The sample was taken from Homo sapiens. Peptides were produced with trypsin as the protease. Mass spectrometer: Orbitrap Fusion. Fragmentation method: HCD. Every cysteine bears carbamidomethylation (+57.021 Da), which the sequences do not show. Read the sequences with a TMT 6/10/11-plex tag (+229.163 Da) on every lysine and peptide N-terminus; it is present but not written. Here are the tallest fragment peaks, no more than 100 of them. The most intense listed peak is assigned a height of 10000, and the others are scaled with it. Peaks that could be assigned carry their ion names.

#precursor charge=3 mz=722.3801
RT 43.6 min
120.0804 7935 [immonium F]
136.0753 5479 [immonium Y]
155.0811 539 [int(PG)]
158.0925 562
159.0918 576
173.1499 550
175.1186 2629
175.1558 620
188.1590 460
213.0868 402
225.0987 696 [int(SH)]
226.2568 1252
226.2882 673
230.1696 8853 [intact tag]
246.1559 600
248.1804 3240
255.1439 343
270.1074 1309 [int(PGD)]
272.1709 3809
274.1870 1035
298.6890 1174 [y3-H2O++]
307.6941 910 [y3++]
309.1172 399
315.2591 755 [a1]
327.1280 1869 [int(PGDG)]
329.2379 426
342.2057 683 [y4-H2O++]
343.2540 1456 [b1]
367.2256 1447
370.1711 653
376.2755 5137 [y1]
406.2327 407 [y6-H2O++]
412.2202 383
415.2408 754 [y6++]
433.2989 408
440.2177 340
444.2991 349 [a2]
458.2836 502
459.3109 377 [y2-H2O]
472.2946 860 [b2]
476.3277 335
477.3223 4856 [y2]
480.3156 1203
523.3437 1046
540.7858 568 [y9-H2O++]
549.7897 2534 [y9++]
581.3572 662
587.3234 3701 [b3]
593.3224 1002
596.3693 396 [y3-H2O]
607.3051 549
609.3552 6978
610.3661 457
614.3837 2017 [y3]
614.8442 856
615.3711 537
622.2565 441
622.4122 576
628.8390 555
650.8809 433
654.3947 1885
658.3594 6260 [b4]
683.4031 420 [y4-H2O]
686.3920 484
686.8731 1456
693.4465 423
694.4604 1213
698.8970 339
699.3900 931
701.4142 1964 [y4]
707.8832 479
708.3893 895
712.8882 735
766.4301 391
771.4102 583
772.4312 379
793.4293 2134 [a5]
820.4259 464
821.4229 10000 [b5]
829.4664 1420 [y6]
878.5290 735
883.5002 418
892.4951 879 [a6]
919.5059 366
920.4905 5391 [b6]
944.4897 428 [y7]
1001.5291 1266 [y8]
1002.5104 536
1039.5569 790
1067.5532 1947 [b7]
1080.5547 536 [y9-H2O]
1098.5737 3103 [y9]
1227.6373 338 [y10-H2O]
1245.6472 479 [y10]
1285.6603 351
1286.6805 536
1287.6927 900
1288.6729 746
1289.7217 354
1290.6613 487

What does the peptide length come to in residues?
It contains 16 residues.

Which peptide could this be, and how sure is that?
LEDAYVFPGDGASHTK
ID confidence: high, 99%

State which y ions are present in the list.
y1, y2, y3, y4, y6, y7, y8, y9 and y10.